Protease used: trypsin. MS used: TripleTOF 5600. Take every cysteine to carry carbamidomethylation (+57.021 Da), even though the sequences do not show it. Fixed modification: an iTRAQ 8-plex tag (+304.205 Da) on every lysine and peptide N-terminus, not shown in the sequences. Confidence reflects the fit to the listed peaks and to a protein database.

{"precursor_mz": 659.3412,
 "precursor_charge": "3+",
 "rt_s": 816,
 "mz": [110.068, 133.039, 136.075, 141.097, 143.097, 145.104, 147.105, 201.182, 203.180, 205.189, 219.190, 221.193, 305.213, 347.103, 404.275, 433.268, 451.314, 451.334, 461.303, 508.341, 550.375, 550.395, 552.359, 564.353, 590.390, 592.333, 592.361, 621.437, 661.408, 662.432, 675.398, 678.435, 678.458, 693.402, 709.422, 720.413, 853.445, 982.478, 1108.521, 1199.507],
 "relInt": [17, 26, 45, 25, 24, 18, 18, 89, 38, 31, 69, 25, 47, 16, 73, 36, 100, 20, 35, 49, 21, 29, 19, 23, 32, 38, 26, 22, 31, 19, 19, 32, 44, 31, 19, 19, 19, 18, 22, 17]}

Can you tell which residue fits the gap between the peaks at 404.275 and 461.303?
With a residue mass of 57.021, glycine (G) matches the gap of 57.028.

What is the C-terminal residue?
The residue is lysine (K).

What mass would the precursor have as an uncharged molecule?
1975.002 Da, which is the difference m/z − 1.00728 multiplied by 3.

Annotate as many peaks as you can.
305.213 is whole tag, 404.275 is b1, 451.314 is y1, 461.303 is b2, 550.395 is y2, 564.353 is a3, 592.333 is b3, 661.408 is y4-NH3, 678.435 is y4, 693.402 is b4, 982.478 is b6, 1199.507 is b8

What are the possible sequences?
  VGMTCEGCVGAVK, 0.99

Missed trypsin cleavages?
None present.

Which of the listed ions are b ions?
b1, b2, b3, b4, b6 and b8.

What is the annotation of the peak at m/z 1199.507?
The peak at m/z 1199.507 is the ion b8, which here means the first 8 residues (VGMTCEGC), charge 1+.

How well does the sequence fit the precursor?
Theoretical m/z 659.3456; mass error -6.7 ppm.